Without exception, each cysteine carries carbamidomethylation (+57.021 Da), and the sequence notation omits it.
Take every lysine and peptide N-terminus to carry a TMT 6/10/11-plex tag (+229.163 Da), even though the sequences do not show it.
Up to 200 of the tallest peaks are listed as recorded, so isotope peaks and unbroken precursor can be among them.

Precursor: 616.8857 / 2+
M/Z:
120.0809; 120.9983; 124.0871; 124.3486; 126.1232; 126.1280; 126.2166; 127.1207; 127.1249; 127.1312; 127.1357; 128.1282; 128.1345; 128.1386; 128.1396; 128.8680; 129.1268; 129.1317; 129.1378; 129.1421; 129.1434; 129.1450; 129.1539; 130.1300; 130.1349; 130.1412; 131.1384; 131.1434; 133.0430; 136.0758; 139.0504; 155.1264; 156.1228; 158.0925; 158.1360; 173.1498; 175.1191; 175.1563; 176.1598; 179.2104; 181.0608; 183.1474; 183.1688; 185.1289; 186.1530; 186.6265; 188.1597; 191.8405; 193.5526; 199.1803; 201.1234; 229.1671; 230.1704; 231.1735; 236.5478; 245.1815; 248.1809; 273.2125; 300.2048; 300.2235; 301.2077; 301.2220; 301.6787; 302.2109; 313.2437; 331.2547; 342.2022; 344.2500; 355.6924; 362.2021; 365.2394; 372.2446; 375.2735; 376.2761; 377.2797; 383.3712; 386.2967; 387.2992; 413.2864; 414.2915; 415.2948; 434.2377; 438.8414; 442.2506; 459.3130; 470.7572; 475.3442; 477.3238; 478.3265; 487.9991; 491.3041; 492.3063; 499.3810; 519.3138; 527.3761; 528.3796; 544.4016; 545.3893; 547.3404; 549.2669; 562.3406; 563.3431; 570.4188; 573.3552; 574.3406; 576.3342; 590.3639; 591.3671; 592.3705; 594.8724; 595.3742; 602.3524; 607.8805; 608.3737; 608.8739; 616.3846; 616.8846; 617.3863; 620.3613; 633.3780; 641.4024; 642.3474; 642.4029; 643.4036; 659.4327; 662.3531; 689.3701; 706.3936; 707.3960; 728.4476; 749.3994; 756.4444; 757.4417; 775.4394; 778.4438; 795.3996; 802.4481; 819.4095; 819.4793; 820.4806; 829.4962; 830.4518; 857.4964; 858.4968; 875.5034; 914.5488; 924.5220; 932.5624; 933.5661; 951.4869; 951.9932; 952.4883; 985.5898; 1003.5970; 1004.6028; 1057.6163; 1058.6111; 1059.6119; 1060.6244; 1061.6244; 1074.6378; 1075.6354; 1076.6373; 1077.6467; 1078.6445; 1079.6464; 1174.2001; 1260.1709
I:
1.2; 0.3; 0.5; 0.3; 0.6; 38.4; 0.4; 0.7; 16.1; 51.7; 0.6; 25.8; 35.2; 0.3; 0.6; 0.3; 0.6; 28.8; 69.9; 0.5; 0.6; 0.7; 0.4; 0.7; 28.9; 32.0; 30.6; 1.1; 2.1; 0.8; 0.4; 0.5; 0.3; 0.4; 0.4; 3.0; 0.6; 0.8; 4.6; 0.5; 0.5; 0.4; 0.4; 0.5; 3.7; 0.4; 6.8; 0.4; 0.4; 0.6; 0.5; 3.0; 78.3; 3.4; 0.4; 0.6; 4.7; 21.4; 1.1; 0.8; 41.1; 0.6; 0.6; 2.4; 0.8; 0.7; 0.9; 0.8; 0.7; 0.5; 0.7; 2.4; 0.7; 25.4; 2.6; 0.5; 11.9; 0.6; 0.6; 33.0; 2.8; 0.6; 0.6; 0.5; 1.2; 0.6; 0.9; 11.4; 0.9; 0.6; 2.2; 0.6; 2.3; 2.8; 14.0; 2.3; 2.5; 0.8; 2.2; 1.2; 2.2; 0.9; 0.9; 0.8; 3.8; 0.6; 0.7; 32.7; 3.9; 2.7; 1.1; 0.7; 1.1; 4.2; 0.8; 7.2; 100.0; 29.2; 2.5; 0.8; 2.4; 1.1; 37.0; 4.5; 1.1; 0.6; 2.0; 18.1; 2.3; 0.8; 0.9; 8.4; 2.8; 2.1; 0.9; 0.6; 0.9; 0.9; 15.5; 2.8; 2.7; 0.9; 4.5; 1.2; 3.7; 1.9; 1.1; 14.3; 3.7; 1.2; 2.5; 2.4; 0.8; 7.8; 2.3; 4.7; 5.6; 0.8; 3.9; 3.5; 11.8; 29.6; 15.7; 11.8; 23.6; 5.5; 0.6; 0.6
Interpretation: ALLDNTK, 0.99
Modifications: only the fixed ones; Calculated monoisotopic mass: 1231.7542 Da; Precursor error: +2.2 ppm; Intensity explained: 79%; Bonds covered: 6 of 6; From protein: Stalled ribosome sensor GCN1 (GCN1, Q92616); Residues whose order the peaks leave open: none
Peak assignments: 376.2761 y1, 477.3238 y2, 591.3671 y3, 706.3936 y4, 819.4793 y5, 932.5624 y6, 301.2077 b1, 414.2915 b2, 527.3761 b3, 642.4029 b4, 756.4444 b5, 857.4964 b6, 459.3130 y2-H2O, 573.3552 y3-H2O, 574.3406 y3-NH3, 689.3701 y4-NH3, 802.4481 y5-NH3, 914.5488 y6-H2O, 273.2125 a1, 386.2967 a2, 499.3810 a3, 728.4476 a5, 829.4962 a6, 607.8805 p-H2O++, 608.3737 p-NH3++, 616.8846 p++, 342.2022 internal-LLD, 230.1704 cleaved tag, 126.1232 reporter, 126.1280 reporter, 127.1207 reporter, 127.1249 reporter, 127.1312 reporter, 127.1357 reporter, 128.1282 reporter, 128.1345 reporter, 128.1386 reporter, 128.1396 reporter, 129.1268 reporter, 129.1317 reporter, 129.1378 reporter, 129.1421 reporter, 129.1434 reporter, 129.1450 reporter, 130.1300 reporter, 130.1349 reporter, 130.1412 reporter, 131.1384 reporter, 131.1434 reporter, 231.1735 cleaved tag isotope, 302.2109 b1 isotope, 377.2797 y1 isotope, 387.2992 a2 isotope, 415.2948 b2 isotope, 478.3265 y2 isotope, 528.3796 b3 isotope, 592.3705 y3 isotope, 608.8739 p-NH3++ isotope, 617.3863 p++ isotope, 643.4036 b4 isotope, 707.3960 y4 isotope, 757.4417 b5 isotope, 820.4806 y5 isotope, 858.4968 b6 isotope, 933.5661 y6 isotope

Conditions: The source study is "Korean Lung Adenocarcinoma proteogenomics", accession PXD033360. Organism(s): Homo sapiens. Conditions of this sample: material: lung tissue; clinical group: never-smoker lung adenocarcinoma without EGFR or ALK alteration; extract: tryptic peptides, high-pH reversed-phase fraction, global proteome; fraction: 11. Digestion: trypsin. Setup: Q Exactive, HCD.